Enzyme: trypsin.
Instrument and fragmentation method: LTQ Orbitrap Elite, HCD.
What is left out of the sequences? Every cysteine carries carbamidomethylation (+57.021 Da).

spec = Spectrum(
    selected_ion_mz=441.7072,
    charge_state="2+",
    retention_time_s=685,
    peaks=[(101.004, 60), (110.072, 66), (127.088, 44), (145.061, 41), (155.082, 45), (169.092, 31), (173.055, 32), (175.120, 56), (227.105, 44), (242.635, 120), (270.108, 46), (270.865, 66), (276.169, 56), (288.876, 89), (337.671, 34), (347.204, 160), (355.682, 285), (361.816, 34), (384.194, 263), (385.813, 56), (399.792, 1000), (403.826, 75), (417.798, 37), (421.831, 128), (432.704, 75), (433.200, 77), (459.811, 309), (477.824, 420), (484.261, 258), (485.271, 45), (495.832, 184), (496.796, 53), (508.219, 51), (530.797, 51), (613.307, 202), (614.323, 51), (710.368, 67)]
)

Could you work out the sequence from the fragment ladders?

In neutral form, the 2+ precursor at m/z 441.7072 has a mass of 881.400 Da.

Here is the y series, read from the C-terminus and starting from water plus a proton (19.018):
y1 175.120: +156.102 = R
y2 276.169: +101.049 = T
y3 347.204: +71.035 = A
y4 484.261: +137.057 = H
y5 613.307: +129.046 = E
y6 710.368: +97.061 = P
Between the last y ion and the whole peptide (MH+): 172.04 = a gap (could be D + G, in either order)

The b series goes from the N-terminus, and its starting value is a proton (1.007):
b2 173.055: +172.048 = a gap (could be D + G, in either order)
b3 270.108: +97.053 = P

Sequence with mass gaps: <172.048>PEHATR.

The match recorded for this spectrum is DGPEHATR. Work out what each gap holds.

- DG: calculated 172.048, observed 172.048
Peptide mass: 881.399 Da (calculated).

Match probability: 99%
Labelled peaks: 355.682 = y6²⁺, 384.194 = y7²⁺, 484.261 = y4, 613.307 = y5, 347.204 = y3, 242.635 = y4²⁺, 433.200 = parent-NH3²⁺, 432.704 = parent-H2O²⁺, 710.368 = y6, 110.072 = imm. H, 276.169 = y2, 175.120 = y1, 270.108 = b3, 145.061 = a2, 173.055 = b2